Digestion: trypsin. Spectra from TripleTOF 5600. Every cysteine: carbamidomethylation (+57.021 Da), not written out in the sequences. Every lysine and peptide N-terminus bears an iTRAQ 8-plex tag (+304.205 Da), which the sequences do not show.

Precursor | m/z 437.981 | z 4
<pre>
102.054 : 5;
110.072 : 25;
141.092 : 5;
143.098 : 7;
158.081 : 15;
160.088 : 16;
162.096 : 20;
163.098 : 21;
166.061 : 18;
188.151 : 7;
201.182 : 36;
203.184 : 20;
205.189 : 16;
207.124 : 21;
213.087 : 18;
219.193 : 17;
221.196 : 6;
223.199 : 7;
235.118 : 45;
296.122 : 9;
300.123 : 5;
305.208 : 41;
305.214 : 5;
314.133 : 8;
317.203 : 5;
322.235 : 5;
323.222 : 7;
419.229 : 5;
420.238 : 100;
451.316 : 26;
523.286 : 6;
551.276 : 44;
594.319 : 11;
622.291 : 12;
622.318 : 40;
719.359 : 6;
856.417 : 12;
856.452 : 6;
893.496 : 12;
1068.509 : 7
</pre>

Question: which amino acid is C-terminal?
Lysine, symbol K.

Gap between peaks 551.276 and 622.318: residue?
The gap amounts to 71.042; the matching residue is alanine (A) at residue mass 71.037.

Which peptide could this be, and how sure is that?
DMAPHPDTEK 99%

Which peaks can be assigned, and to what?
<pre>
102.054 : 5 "immonium E";
110.072 : 25 "immonium H";
141.092 : 5 "?";
143.098 : 7 "?";
158.081 : 15 "?";
160.088 : 16 "?";
162.096 : 20 "?";
163.098 : 21 "?";
166.061 : 18 "?";
188.151 : 7 "?";
201.182 : 36 "?";
203.184 : 20 "?";
205.189 : 16 "?";
207.124 : 21 "int. PH-28";
213.087 : 18 "int. PD";
219.193 : 17 "?";
221.196 : 6 "?";
223.199 : 7 "?";
235.118 : 45 "int. PH";
296.122 : 9 "int. PDT-18";
300.123 : 5 "?";
305.208 : 41 "?";
305.214 : 5 "?";
314.133 : 8 "int. PDT";
317.203 : 5 "?";
322.235 : 5 "?";
323.222 : 7 "?";
419.229 : 5 "?";
420.238 : 100 "b_1";
451.316 : 26 "y_1";
523.286 : 6 "a_2";
551.276 : 44 "b_2";
594.319 : 11 "a_3";
622.291 : 12 "?";
622.318 : 40 "b_3";
719.359 : 6 "b_4";
856.417 : 12 "b_5";
856.452 : 6 "?";
893.496 : 12 "y_5";
1068.509 : 7 "b_7"
</pre>

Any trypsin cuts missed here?
Count: 0.

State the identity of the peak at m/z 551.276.
m/z 551.276 is assigned as b_2, that is, the first 2 residues (DM), charge 1+.

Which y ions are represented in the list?
y1 and y5.

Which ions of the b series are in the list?
b1, b2, b3, b4, b5 and b7.